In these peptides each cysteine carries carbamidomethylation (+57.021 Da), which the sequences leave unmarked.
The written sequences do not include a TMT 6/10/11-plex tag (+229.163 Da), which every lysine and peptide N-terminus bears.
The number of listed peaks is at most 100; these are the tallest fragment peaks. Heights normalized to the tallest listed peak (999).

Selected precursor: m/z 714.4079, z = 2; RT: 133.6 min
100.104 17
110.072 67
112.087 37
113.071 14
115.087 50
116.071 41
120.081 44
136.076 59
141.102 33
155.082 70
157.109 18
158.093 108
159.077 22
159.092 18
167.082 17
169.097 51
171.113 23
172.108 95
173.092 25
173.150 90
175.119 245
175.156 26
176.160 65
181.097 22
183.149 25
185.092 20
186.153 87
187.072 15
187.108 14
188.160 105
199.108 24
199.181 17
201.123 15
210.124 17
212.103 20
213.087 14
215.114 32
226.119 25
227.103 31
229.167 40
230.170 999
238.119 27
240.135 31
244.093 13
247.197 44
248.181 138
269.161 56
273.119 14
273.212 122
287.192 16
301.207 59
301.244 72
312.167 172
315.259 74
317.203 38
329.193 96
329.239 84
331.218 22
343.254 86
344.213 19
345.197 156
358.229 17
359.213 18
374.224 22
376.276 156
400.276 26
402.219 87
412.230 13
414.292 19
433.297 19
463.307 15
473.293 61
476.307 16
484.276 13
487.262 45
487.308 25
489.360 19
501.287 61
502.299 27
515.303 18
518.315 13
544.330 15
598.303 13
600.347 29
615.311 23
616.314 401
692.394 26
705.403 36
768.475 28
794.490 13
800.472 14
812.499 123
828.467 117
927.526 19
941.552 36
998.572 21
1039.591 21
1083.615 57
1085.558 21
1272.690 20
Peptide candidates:
  DGVDVLIGTPGR (near certain)
PTMs: only the fixed ones
Chemical formula: C59[13C]4H107N16[15N]O20
Mass error: +2.1 ppm
Bonds covered: 9 of 11
Precursor neutral mass: 1426.801 Da
Order taken from the database: V5-L6, P10-G11
Identified fragments: 112.087 = imm. R-NH3, 157.109 = y(1)-H2O+, 158.093 = y(1)-NH3+, 175.119 = y(1)+, 215.114 = y(2)-NH3+, 230.170 = whole tag, 312.167 = y(3)-NH3+, 317.203 = a(1)+, 329.193 = y(3)+, 345.197 = b(1)+, 374.224 = a(2)+, 402.219 = b(2)+, 412.230 = y(4)-H2O+, 473.293 = a(3)+, 487.262 = y(5)+, 501.287 = b(3)+, 598.303 = b(4)-H2O+, 600.347 = y(6)+, 616.314 = b(4)+, 705.403 = p-H2O++, 794.490 = y(8)-H2O+, 800.472 = a(6)+, 812.499 = y(8)+, 828.467 = b(6)+, 927.526 = y(9)+, 941.552 = b(7)+, 998.572 = b(8)+, 1083.615 = y(11)+

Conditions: Source organism: Emiliania huxleyi. Protein cleavage by trypsin. Which instrument and fragmentation? Q Exactive HF and HCD.